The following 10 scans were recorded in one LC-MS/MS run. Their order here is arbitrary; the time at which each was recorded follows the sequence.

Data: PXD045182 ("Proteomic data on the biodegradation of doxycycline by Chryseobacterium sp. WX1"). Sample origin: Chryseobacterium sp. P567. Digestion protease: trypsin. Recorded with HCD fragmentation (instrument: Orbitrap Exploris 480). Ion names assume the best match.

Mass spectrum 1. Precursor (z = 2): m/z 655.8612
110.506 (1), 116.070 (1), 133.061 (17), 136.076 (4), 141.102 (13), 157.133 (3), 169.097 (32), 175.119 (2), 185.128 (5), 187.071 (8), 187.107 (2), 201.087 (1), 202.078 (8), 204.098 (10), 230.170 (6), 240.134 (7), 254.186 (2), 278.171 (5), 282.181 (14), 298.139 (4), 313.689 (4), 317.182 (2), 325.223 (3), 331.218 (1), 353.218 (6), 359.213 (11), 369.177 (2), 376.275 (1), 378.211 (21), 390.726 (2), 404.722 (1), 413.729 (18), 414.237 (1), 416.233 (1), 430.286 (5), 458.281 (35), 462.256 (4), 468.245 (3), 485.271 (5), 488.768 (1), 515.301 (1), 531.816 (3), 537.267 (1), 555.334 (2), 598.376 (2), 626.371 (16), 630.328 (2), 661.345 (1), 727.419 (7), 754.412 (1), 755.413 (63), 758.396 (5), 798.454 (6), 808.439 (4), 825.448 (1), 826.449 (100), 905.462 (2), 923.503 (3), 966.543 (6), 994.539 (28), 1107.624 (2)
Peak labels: 133.061 y1+; 141.102 PA-CO internal; 157.133 AL-CO internal; 169.097 PA internal; 185.128 AL internal; 187.071 y2-NH3+; 201.087 AE internal; 204.098 y2+; 230.170 intact tag; 240.134 APA internal; 282.181 PAL internal; 298.139 PAE internal; 317.182 y3+; 331.218 a1+; 353.218 APAL internal; 359.213 b1+; 369.177 PAEA internal; 430.286 a2+; 458.281 b2+; 468.245 y5-NH3+; 485.271 y5+; 537.267 PAEAPA internal; 555.334 b3+; 598.376 a4+; 626.371 b4+; 727.419 a5+; 755.413 b5+; 798.454 a6+; 808.439 b6-H2O+; 826.449 b6+; 923.503 b7+; 966.543 a8+; 994.539 b8+; 1107.624 b9+
Peptide: (tmt)-EVPAEAPALAN [firm, 99%]
Elution time: 27.1 minutes

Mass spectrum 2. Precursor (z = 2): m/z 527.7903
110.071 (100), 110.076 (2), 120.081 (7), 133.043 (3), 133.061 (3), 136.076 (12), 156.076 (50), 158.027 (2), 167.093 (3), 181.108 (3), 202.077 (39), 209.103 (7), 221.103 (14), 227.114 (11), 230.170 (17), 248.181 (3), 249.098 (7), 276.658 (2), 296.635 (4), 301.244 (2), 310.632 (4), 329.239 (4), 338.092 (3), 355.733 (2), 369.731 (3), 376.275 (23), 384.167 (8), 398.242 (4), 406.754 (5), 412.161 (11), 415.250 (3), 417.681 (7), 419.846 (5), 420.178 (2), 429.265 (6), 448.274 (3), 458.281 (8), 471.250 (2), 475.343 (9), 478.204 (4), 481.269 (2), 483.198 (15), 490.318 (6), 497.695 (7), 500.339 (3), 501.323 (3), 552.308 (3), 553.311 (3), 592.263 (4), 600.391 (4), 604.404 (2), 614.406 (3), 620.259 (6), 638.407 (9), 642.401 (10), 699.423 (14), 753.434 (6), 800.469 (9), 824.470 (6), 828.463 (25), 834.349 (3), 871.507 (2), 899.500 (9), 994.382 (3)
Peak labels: 110.071 immonium H; 156.076 y1+; 209.103 y2-H2O+; 227.114 y2+; 230.170 intact tag; 301.244 a1+; 329.239 b1+; 458.281 b2+; 501.323 a3+; 614.406 a4+; 642.401 b4+; 699.423 b5+; 800.469 a6+; 828.463 b6+; 871.507 a7+; 899.500 b7+
Peptide: (tmt)-VEAIGEAH [firm, 98%]
Elution time: 19.1 minutes

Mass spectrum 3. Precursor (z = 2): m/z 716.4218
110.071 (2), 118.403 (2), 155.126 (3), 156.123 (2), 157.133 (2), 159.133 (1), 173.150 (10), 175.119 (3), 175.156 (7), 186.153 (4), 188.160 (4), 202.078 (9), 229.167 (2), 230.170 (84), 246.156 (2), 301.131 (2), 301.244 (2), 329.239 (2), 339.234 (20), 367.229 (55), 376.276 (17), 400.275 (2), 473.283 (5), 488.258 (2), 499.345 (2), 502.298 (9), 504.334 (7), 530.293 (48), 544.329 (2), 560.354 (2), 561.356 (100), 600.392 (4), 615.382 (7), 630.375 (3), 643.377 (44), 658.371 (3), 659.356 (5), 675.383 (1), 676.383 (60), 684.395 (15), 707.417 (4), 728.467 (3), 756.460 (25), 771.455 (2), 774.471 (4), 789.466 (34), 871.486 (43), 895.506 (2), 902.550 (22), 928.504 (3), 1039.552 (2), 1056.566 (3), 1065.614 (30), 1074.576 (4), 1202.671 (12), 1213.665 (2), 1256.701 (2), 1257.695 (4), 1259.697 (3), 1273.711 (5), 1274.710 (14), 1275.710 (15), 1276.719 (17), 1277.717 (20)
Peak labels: 110.071 immonium H; 230.170 intact tag; 339.234 a1+; 367.229 b1+; 376.276 y1+; 502.298 a2+; 504.334 y2+; 530.293 b2+; 544.329 y3-NH3+; 561.356 y3+; 615.382 a3+; 643.377 b3+; 658.371 y4-H2O+; 659.356 y4-NH3+; 676.383 y4+; 707.417 precursor-H2O++; 728.467 a4+; 756.460 b4+; 789.466 y5+; 871.486 b5+; 902.550 y6+; 928.504 b6+; 1056.566 b7+; 1065.614 y7+
Peptide: (tmt)-HYIIN(deam)GQK(tmt) [firm, 99%]
Elution time: 21.3 minutes

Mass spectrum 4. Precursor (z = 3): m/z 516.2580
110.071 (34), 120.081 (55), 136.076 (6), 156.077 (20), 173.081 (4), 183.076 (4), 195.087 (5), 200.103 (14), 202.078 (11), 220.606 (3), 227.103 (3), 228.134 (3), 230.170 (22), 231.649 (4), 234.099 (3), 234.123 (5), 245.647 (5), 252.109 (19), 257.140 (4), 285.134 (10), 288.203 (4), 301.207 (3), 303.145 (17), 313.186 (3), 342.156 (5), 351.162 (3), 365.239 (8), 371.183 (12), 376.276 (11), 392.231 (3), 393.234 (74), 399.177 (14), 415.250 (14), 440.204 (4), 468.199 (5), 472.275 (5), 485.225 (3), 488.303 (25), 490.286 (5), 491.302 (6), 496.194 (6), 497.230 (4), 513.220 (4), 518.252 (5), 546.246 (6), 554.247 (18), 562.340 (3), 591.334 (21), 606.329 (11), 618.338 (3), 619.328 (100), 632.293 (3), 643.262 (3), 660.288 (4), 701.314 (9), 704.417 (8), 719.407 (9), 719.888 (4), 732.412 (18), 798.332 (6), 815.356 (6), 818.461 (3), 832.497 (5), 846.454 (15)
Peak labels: 110.071 immonium H; 120.081 immonium F; 136.076 immonium Y; 156.077 y1+; 195.087 GH internal; 220.606 y3++; 227.103 PE internal; 228.134 IN internal; 230.170 intact tag; 252.109 GGH internal; 285.134 y2-H2O+; 303.145 y2+; 342.156 GHF internal; 351.162 y6++; 365.239 a1+; 393.234 b1+; 399.177 FGGH internal; 440.204 y3+; 472.275 b2-H2O+; 490.286 b2+; 497.230 y4+; 554.247 y5+; 591.334 a3+; 619.328 b3+; 701.314 y6+; 704.417 a4+; 732.412 b4+; 798.332 y7-NH3+; 815.356 y7+; 818.461 a5+; 846.454 b5+
Peptide: (tmt)-YPEINFGGHFH [firm, 99%]
Elution time: 32.2 minutes

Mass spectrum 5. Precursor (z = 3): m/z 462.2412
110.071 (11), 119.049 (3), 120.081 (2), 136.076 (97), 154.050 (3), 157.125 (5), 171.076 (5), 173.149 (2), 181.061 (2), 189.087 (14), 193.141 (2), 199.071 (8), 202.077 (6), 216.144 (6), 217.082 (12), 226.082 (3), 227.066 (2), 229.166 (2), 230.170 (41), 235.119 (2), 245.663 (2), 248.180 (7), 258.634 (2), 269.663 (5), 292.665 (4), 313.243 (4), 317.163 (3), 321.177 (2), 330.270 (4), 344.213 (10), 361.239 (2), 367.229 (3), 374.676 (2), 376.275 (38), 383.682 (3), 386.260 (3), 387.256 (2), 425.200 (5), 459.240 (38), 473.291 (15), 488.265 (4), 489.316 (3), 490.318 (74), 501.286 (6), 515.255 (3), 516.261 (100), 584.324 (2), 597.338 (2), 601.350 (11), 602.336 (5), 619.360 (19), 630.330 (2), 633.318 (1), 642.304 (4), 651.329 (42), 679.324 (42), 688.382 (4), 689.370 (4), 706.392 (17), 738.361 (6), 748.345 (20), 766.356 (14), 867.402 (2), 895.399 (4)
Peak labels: 136.076 immonium Y; 189.087 SE-CO internal; 199.071 SE-H2O internal; 217.082 SE internal; 230.170 intact tag; 245.663 y2++; 344.213 b1+; 376.275 y1+; 459.240 b2+; 473.291 y2-NH3+; 488.265 a3+; 490.318 y2+; 516.261 b3+; 601.350 y3-H2O+; 602.336 y3-NH3+; 619.360 y3+; 651.329 a4+; 679.324 b4+; 688.382 y4-H2O+; 689.370 y4-NH3+; 706.392 y4+; 738.361 a5+; 748.345 b5-H2O+; 766.356 b5+; 867.402 a6+; 895.399 b6+
Peptide: (tmt)-NN(deam)GYSENK(tmt) [firm, 98%]
Elution time: 13.9 minutes

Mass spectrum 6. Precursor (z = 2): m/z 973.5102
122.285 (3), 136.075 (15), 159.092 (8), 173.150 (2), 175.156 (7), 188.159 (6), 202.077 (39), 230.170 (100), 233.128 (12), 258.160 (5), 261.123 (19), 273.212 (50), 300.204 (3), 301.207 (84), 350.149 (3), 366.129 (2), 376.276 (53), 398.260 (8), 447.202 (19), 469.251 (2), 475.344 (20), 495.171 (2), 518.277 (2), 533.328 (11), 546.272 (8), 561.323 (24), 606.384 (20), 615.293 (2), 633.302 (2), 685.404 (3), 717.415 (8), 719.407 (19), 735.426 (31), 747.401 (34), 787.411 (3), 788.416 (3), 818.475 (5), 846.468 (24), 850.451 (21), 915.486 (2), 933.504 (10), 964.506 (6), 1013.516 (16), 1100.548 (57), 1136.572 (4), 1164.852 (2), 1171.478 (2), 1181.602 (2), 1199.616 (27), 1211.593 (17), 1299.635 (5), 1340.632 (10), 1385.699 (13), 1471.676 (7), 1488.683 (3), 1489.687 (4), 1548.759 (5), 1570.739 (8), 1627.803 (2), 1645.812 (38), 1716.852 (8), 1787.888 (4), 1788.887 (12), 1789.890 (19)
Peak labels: 136.075 immonium Y; 159.092 immonium W; 230.170 intact tag; 233.128 PY-CO internal; 261.123 PY internal; 273.212 a1+; 301.207 b1+; 350.149 YW internal; 366.129 SYD internal; 376.276 y1+; 398.260 b2+; 447.202 PYW internal; 475.344 y2+; 495.171 SYDE internal; 533.328 a3+; 546.272 PYWV internal; 561.323 b3+; 606.384 y3+; 633.302 PYWVS internal; 717.415 y4-H2O+; 719.407 a4+; 735.426 y4+; 747.401 b4+; 818.475 a5+; 846.468 b5+; 850.451 y5+; 915.486 b6-H2O+; 933.504 b6+; 964.506 precursor-H2O++; 1013.516 y6+; 1100.548 y7+; 1181.602 y8-H2O+; 1199.616 y8+; 1211.593 b8+; 1340.632 b9+; 1385.699 y9+; 1471.676 b10+; 1548.759 y10+; 1570.739 b11+; 1627.803 y11-H2O+; 1645.812 y11+
Peptide: (tmt)-APYWVSYDEMVK(tmt) [firm, 99%]
Elution time: 38.8 minutes

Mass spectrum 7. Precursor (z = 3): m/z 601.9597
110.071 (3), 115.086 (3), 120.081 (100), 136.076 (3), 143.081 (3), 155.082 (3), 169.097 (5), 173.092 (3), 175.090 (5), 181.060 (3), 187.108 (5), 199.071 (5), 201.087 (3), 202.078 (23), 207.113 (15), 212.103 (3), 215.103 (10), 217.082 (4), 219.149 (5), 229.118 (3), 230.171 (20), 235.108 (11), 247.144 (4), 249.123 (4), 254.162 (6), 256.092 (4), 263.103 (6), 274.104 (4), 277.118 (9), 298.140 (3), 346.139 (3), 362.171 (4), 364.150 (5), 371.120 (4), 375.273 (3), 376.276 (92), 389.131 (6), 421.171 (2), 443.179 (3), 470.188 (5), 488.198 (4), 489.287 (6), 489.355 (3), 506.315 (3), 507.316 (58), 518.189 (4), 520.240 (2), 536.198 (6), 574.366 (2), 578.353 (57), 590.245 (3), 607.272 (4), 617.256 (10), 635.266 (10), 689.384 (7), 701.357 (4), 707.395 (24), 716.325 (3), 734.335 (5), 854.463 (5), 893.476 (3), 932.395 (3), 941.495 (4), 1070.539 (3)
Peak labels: 120.081 immonium F; 173.092 EA-CO internal; 187.108 a2+; 199.071 TD-H2O internal; 201.087 EA internal; 207.113 SF-CO internal; 215.103 b2+; 217.082 TD internal; 219.149 FV-CO internal; 229.118 VE internal; 230.171 intact tag; 235.108 SF internal; 247.144 FV internal; 249.123 FE-CO internal; 254.162 y2++; 256.092 DGT-H2O internal; 263.103 DF internal; 274.104 DGT internal; 277.118 FE internal; 346.139 TDF-H2O internal; 362.171 DFV internal; 364.150 TDF internal; 376.276 y1+; 389.131 DGTD internal; 421.171 GTDF internal; 470.188 b5-H2O+; 488.198 b5+; 507.316 y2+; 578.353 y3+; 607.272 a6+; 617.256 b6-H2O+; 635.266 b6+; 689.384 y4-H2O+; 707.395 y4+; 716.325 b7-H2O+; 734.335 b7+; 854.463 y5+; 932.395 b9-H2O+; 941.495 y6+; 1070.539 y7+
Peptide: VDGTDFVESFEAMK(tmt) [firm, 99%]
Elution time: 40.4 minutes

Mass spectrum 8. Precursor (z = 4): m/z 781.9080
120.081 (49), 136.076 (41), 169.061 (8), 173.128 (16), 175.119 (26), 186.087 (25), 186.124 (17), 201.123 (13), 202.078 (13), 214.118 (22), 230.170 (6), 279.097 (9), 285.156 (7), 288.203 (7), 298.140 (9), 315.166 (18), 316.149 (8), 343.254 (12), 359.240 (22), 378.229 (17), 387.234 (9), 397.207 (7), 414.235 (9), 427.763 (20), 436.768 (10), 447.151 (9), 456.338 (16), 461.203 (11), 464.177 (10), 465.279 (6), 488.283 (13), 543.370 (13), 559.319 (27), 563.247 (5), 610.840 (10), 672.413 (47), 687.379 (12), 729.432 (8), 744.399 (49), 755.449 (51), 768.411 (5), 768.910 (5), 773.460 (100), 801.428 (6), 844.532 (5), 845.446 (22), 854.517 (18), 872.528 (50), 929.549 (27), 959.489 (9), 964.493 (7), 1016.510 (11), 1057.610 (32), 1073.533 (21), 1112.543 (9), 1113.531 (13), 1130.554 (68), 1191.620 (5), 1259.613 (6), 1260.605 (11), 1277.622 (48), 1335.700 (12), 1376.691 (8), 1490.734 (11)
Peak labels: 120.081 immonium F; 136.076 immonium Y; 173.128 LS-CO internal; 175.119 y1+; 186.087 GQ internal; 186.124 VN-CO internal; 201.123 LS internal; 214.118 VN internal; 230.170 intact tag; 279.097 YD internal; 285.156 VGQ internal; 288.203 y2+; 298.140 DVT-H2O internal; 315.166 TVN internal; 316.149 DVT internal; 343.254 b1+; 359.240 y3+; 414.235 VTVN internal; 456.338 b2+; 464.177 GQYD internal; 488.283 y4+; 543.370 b3+; 559.319 y5+; 672.413 b4+; 687.379 y6+; 744.399 y7+; 755.449 b5-H2O+; 773.460 b5+; 844.532 a6+; 845.446 y8+; 854.517 b6-H2O+; 872.528 b6+; 929.549 b7+; 959.489 y9+; 1016.510 y10+; 1057.610 b8+; 1073.533 y11+; 1112.543 y12-H2O+; 1113.531 y12-NH3+; 1130.554 y12+; 1259.613 y13-H2O+; 1260.605 y13-NH3+; 1277.622 y13+; 1335.700 b10+; 1376.691 y14+; 1490.734 y15+
Peptide: (tmt)-ILSETVGQYDVTVNVFGGGNTGQAEAIR [firm, 99%]
Elution time: 41.6 minutes

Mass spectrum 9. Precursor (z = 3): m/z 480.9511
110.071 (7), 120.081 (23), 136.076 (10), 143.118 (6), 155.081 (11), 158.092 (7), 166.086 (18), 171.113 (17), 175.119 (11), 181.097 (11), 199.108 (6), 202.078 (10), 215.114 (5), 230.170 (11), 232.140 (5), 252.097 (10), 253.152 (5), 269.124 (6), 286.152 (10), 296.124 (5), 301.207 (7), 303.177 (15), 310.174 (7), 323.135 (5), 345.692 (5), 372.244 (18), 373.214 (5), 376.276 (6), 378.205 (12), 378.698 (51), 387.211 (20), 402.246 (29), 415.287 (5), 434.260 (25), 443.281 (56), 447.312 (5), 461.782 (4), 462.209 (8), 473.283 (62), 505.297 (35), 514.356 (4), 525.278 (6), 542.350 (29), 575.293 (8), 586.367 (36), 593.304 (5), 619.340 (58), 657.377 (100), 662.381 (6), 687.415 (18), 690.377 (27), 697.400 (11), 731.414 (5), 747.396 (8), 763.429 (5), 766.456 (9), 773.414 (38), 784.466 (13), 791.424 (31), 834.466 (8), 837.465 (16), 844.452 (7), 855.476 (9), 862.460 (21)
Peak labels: 143.118 AV-CO internal; 158.092 y1-NH3+; 171.113 AV internal; 175.119 y1+; 181.097 PT-H2O internal; 199.108 PT internal; 215.114 y2-NH3+; 230.170 intact tag; 232.140 y2+; 286.152 y3-NH3+; 301.207 b1+; 303.177 y3+; 372.244 b2+; 402.246 y4+; 415.287 a3+; 443.281 b3+; 473.283 y5+; 514.356 a4+; 542.350 b4+; 586.367 y6+; 657.377 b5+; 687.415 y7+; 766.456 y8-H2O+; 784.466 y8+; 837.465 b7-H2O+; 855.476 b7+
Peptide: (tmt)-AAAVDPTLAVAGR [firm, 99%]
Elution time: 27.8 minutes

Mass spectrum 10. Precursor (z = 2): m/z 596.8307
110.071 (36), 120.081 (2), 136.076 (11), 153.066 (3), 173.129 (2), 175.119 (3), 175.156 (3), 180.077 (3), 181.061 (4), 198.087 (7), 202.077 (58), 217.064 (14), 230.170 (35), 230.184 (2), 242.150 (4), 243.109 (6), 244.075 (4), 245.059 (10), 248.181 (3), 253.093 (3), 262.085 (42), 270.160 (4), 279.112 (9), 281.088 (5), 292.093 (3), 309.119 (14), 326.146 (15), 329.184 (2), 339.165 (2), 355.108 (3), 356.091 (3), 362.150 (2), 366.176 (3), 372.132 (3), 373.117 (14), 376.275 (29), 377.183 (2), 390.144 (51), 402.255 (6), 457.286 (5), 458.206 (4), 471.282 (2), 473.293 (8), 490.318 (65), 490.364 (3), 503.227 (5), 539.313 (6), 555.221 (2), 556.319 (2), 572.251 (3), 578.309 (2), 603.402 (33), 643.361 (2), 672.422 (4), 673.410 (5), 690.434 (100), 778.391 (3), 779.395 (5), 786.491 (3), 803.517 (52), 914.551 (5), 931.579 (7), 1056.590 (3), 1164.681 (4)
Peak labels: 198.087 b2-CH4SO+; 230.170 intact tag; 242.150 QL internal; 243.109 NQ internal; 244.075 b2-H2O+; 245.059 b2-NH3+; 262.085 b2+; 326.146 b3-CH4SO+; 329.184 QLS internal; 362.150 a3+; 372.132 b3-H2O+; 373.117 b3-NH3+; 376.275 y1+; 390.144 b3+; 457.286 y6-H2O++; 473.293 y2-NH3+; 490.318 y2+; 503.227 b4+; 572.251 b5-H2O+; 603.402 y3+; 672.422 y4-H2O+; 673.410 y4-NH3+; 690.434 y4+; 786.491 y5-NH3+; 803.517 y5+; 914.551 y6-NH3+; 931.579 y6+
Peptide: M(ox)NQLSINK(tmt) [firm, 99%]
Elution time: 19.6 minutes